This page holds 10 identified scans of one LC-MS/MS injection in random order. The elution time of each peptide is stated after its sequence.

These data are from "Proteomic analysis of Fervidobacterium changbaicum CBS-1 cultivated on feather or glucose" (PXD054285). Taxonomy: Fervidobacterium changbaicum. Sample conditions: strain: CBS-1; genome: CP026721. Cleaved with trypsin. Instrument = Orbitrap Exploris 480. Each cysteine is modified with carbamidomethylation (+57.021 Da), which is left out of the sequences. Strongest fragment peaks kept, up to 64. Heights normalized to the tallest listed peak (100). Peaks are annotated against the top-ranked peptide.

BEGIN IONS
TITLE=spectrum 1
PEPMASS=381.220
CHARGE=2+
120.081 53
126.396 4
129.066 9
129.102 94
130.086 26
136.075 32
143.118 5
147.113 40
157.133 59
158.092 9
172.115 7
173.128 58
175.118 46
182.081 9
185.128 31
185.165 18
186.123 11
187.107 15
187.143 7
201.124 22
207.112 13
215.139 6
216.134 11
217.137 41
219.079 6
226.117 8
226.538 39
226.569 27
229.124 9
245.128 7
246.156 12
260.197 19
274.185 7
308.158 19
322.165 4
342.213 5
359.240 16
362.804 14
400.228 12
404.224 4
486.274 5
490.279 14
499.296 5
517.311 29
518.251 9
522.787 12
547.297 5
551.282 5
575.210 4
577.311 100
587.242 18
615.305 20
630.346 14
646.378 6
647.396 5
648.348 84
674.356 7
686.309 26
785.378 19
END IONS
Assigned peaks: 157.133 is a2, 158.092 is y1-NH3, 175.118 is y1, 185.128 is b2, 246.156 is y2, 342.213 is y3-NH3, 359.240 is y3, 490.279 is y4, 577.311 is y5, 648.348 is y6
Putative peptide: IASMIAR (confidence 0.99)
RT: 29.4 min

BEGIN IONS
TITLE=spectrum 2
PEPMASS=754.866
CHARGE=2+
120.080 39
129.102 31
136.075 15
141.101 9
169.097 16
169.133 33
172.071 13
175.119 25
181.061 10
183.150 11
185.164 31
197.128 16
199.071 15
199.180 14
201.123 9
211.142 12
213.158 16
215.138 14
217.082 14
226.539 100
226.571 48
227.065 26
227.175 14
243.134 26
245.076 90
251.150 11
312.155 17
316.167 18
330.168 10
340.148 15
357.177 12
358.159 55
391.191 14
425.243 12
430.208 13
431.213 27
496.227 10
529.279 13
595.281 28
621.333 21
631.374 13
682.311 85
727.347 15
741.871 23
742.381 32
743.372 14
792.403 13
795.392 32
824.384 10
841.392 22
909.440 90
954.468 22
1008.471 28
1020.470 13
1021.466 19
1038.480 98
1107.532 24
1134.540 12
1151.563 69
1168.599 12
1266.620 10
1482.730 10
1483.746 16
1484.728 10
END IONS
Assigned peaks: 120.080 is immonium F, 175.119 is y1, 199.180 is internal IL-CO, 201.123 is internal LS, 215.138 is internal LE-CO, 217.082 is a2, 227.065 is b2-H2O, 227.175 is internal IL, 243.134 is internal LE, 245.076 is b2, 330.168 is a3, 340.148 is b3-H2O, 357.177 is internal LEN, 358.159 is b3, 391.191 is y3, 595.281 is y5, 682.311 is y6, 795.392 is y7, 909.440 is y8, 1020.470 is y9-H2O, 1038.480 is y9, 1134.540 is y10-NH3, 1151.563 is y10
Putative peptide: EDILENLSGFSER (confidence 0.99)
RT: 85.3 min

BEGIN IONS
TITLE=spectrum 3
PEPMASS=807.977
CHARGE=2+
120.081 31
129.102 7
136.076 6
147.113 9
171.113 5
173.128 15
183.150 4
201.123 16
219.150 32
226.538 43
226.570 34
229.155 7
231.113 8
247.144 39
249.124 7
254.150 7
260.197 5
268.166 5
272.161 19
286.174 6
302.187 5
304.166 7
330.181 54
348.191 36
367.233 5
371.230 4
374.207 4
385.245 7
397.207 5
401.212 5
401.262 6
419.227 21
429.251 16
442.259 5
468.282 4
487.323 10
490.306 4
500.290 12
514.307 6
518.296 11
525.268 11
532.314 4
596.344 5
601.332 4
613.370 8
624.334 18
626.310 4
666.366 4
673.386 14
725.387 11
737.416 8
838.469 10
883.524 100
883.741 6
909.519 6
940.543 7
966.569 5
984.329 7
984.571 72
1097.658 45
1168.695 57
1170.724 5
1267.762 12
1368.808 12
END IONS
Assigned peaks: 120.081 is immonium F, 129.102 is y1-H2O, 147.113 is y1, 171.113 is internal VA, 173.128 is internal TV-CO, 201.123 is internal TV, 219.150 is a2, 231.113 is internal FT-H2O, 247.144 is b2, 249.124 is internal FT, 254.150 is internal TVA-H2O, 260.197 is y2, 268.166 is internal PLG, 272.161 is internal TVA, 286.174 is internal AIT, 330.181 is b3-H2O, 348.191 is b3, 385.245 is internal TVAI, 397.207 is internal PLGE, 419.227 is internal FTVA, 429.251 is b4-H2O, 487.323 is y4, 500.290 is b5-H2O, 518.296 is b5, 525.268 is internal PLGEQ, 613.370 is b6-H2O, 624.334 is internal PLGEQV, 673.386 is y6, 883.524 is y8, 966.569 is y9-H2O, 984.571 is y9, 1097.658 is y10, 1168.695 is y11, 1267.762 is y12, 1368.808 is y13
Putative peptide: VFTVAITPLGEQVIK (confidence 0.99)
RT: 88.1 min

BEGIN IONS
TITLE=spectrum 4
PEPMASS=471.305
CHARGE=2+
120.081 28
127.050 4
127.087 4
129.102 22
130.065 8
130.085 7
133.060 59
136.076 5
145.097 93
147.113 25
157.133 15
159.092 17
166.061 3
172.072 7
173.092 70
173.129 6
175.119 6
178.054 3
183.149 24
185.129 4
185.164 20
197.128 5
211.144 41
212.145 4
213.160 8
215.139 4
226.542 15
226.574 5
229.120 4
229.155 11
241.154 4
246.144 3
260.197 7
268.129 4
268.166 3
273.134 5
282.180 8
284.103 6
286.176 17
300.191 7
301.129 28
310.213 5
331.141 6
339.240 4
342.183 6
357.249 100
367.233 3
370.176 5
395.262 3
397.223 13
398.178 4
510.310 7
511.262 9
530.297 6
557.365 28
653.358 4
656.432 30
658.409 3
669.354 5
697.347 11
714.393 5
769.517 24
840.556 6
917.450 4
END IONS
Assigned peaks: 129.102 is y1-H2O, 130.085 is y1-NH3, 145.097 is a2, 147.113 is y1, 157.133 is internal AL-CO, 173.092 is b2, 183.149 is internal IP-CO, 185.129 is internal AL, 185.164 is internal LV-CO, 211.144 is internal IP, 212.145 is internal IP iso1, 213.160 is internal LV, 260.197 is y2, 268.166 is b3-H2O, 282.180 is internal LVS-H2O, 286.176 is b3, 300.191 is internal LVS, 339.240 is y3-H2O, 357.249 is y3, 367.233 is b4-H2O, 557.365 is y5, 656.432 is y6, 769.517 is y7, 840.556 is y8
Putative peptide: TALVSIPLK (confidence 0.99)
RT: 64.8 min

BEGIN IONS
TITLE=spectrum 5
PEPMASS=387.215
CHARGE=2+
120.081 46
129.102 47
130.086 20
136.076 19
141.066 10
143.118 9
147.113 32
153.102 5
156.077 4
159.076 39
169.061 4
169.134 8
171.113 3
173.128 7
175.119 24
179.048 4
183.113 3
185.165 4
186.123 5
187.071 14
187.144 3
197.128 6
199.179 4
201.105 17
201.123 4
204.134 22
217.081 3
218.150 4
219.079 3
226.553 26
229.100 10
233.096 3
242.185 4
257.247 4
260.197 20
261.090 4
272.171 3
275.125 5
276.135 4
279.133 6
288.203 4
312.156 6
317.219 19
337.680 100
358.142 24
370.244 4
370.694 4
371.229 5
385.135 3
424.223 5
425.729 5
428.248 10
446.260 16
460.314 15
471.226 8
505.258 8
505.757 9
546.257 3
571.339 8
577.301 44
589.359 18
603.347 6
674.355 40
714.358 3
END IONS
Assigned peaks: 129.102 is y1-H2O, 130.086 is y1-NH3, 147.113 is y1, 169.134 is a2, 186.123 is y2-H2O, 197.128 is b2, 204.134 is y2, 317.219 is y3, 337.680 is y6²⁺, 358.142 is internal PME, 428.248 is y4-H2O, 446.260 is y4, 471.226 is internal PMEL, 577.301 is y5, 674.355 is y6
Putative peptide: VPMELGK (confidence 0.99)
RT: 32.7 min

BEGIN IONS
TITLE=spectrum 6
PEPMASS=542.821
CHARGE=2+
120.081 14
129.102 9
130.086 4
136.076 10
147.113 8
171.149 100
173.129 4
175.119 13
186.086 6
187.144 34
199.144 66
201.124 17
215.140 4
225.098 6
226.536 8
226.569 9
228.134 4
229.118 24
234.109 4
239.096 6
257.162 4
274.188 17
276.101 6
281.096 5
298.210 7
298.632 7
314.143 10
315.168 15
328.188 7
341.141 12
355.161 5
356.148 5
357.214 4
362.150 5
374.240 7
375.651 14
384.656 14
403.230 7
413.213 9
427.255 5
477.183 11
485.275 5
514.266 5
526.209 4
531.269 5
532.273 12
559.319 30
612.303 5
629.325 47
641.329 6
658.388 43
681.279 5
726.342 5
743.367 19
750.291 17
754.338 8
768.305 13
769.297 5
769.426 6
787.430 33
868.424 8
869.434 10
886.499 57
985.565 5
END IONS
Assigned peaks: 129.102 is y1-H2O, 130.086 is y1-NH3, 147.113 is y1, 171.149 is a2, 186.086 is internal GQ, 199.144 is b2, 201.124 is internal VE-CO, 228.134 is internal QV, 229.118 is internal VE, 298.210 is b3, 314.143 is internal GQQ, 328.188 is internal VVE, 357.214 is y3-NH3, 374.240 is y3, 413.213 is internal VGQQ, 427.255 is b4, 485.275 is y4-NH3, 559.319 is y5, 658.388 is y6, 769.426 is y7-H2O, 787.430 is y7, 886.499 is y8, 985.565 is y9
Putative peptide: VVVEVGQQVK (confidence 0.99)
Looks chimeric with: HSHDFGSINPEEVR (3+), giving 175.119 is y1, 225.098 is b2, 274.188 is y2, 403.230 is y3, 477.183 is b4, 532.273 is y4, 629.325 is y5, 743.367 is y6, 768.305 is b7
RT: 34.0 min

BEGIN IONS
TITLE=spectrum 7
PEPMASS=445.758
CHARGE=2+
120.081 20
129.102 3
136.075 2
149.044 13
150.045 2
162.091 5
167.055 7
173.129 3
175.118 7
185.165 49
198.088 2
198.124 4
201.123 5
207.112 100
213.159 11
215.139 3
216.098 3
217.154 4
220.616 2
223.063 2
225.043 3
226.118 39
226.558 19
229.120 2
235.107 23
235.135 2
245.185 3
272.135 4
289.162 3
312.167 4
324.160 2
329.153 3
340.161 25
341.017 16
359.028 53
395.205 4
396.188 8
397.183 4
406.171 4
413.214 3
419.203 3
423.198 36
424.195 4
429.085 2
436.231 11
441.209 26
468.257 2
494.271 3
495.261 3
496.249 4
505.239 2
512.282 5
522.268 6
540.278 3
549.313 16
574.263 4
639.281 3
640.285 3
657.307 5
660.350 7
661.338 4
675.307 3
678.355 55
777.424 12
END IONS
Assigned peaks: 120.081 is immonium F, 175.118 is y1, 185.165 is a2, 213.159 is b2, 272.135 is y2-NH3, 289.162 is y2, 419.203 is y3-NH3, 436.231 is y3, 549.313 is y4, 660.350 is y5-H2O, 678.355 is y5, 777.424 is y6
Putative peptide: LVELFNR (confidence 0.99)
RT: 59.6 min

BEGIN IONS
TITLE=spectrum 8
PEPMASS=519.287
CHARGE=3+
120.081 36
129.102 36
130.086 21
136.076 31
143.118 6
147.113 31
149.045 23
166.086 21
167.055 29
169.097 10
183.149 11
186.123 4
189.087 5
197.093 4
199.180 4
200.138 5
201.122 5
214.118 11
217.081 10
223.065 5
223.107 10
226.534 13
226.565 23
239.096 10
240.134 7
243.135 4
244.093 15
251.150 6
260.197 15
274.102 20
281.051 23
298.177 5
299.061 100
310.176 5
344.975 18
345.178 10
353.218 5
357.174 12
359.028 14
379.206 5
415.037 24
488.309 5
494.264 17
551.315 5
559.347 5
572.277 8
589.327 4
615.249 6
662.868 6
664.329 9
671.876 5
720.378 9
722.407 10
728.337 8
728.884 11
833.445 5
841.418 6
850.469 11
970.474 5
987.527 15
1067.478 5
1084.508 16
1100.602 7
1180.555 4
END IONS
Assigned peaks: 129.102 is y1-H2O, 130.086 is y1-NH3, 136.076 is immonium Y, 147.113 is y1, 186.123 is a2, 197.093 is b2-NH3, 214.118 is b2, 260.197 is y2, 345.178 is b6-NH3²⁺, 357.174 is internal NEL, 379.206 is internal LHQ, 488.309 is y4, 494.264 is y8²⁺, 551.315 is b5-H2O, 559.347 is y5, 662.868 is y11-H2O²⁺, 671.876 is y11²⁺, 720.378 is y12-NH3²⁺, 722.407 is y6, 728.884 is y12²⁺, 833.445 is y7-NH3, 850.469 is y7, 987.527 is y8, 1100.602 is y9
Putative peptide: VNELLHQYADIIK (confidence 0.99)
RT: 68.5 min

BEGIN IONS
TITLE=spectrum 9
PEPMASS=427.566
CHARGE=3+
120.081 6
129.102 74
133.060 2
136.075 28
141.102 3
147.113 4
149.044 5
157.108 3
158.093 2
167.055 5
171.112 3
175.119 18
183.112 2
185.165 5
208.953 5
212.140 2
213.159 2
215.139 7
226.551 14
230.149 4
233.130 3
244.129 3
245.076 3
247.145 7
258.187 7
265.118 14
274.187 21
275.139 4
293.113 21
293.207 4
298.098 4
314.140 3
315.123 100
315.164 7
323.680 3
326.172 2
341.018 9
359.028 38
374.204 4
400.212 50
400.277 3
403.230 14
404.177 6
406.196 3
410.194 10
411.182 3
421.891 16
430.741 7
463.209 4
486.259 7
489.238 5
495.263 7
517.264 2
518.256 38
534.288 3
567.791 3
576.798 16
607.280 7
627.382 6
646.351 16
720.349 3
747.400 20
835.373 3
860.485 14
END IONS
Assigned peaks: 136.075 is immonium Y, 157.108 is y1-H2O, 158.093 is y1-NH3, 175.119 is y1, 274.187 is y2, 275.139 is b2-NH3, 315.164 is y5-NH3²⁺, 323.680 is y5²⁺, 374.204 is y6²⁺, 403.230 is y3, 404.177 is b3-NH3, 406.196 is internal YEL, 421.891 is p-NH3³⁺, 430.741 is y7²⁺, 486.259 is y8-H2O²⁺, 495.263 is y8²⁺, 517.264 is b4-NH3, 518.256 is y4, 534.288 is b4, 567.791 is y9-H2O²⁺, 576.798 is y9²⁺, 646.351 is y5, 747.400 is y6, 860.485 is y7
Putative peptide: KYELTKDEVR (confidence 0.99)
RT: 18.7 min

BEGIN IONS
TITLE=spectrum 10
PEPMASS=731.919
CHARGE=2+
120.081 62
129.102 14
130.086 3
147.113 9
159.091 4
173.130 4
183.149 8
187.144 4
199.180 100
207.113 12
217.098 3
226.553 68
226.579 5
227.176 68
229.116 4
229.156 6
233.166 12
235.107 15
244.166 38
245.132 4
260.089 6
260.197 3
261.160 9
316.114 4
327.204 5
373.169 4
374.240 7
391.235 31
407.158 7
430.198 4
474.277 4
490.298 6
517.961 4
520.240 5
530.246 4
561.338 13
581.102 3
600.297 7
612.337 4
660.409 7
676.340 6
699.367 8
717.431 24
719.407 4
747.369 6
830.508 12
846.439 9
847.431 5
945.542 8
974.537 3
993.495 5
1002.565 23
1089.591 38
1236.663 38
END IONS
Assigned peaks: 120.081 is immonium F, 129.102 is y1-H2O, 130.086 is y1-NH3, 147.113 is y1, 199.180 is a2, 207.113 is internal FS-CO, 217.098 is internal FS-H2O, 227.176 is b2, 233.166 is internal LF-CO, 235.107 is internal FS, 244.166 is y2, 260.089 is internal SGD, 261.160 is internal LF, 327.204 is internal GVAV, 373.169 is internal SGDL, 374.240 is b3, 391.235 is y3, 407.158 is internal FSGD, 490.298 is y4, 561.338 is y5, 660.409 is y6, 717.431 is y7, 830.508 is y8, 945.542 is y9, 1002.565 is y10, 1089.591 is y11, 1236.663 is y12
Putative peptide: ILFSGDLGVAVFPK (confidence 0.99)
RT: 95.6 min